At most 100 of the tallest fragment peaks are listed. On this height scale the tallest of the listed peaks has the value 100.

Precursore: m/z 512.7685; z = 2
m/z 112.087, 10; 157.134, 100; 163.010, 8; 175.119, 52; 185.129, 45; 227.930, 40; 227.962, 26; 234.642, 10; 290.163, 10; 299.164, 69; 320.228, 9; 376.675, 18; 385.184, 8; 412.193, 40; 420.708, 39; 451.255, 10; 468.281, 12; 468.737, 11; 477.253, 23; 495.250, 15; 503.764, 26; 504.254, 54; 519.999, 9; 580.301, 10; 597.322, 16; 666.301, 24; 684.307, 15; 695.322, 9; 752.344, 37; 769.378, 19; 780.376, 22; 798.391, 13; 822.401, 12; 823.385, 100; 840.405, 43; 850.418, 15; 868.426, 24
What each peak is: y_1 = 175.12, y_3 = 468.28, y_4 = 597.32, y_4++ = 299.16, y_6 = 769.38, y_6++ = 385.18, y_7 = 840.41, y_7++ = 420.71, y_8++ = 477.25, b_2 = 185.13, b_8 = 850.42, y_3-NH3 = 451.26, y_4-NH3 = 580.30, y_4-H2O++ = 290.16, y_5-NH3 = 695.32, y_6-NH3 = 752.34, y_6-NH3++ = 376.68, y_7-H2O = 822.40, y_7-NH3 = 823.39, y_7-NH3++ = 412.19, y_8-NH3++ = 468.74, a_2 = 157.13, prec-H2O++ = 503.76, prec-NH3++ = 504.25, imm R-NH3 = 112.09
Call: AIAGDEHRR [very strong]
Chemical formula: C41H69N17O14 | Error: +1.4 ppm | Bond coverage: 6 of 8 | From protein: Serine/threonine-protein phosphatase 5 (Ppp5c, Q60676) | Protein's organism: Mus musculus | Observed mass: 1023.522 Da | Stretches of unproven order: G4-D5, H7-R8

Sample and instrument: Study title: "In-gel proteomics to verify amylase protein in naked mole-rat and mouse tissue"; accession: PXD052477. Species listed for the study: Mus musculus and Heterocephalus glaber. Sample conditions: extract: in-gel tryptic digest. Proteins were subjected to digestion with trypsin. Peptides were fragmented with HCD and the spectra were recorded on Orbitrap Exploris 480.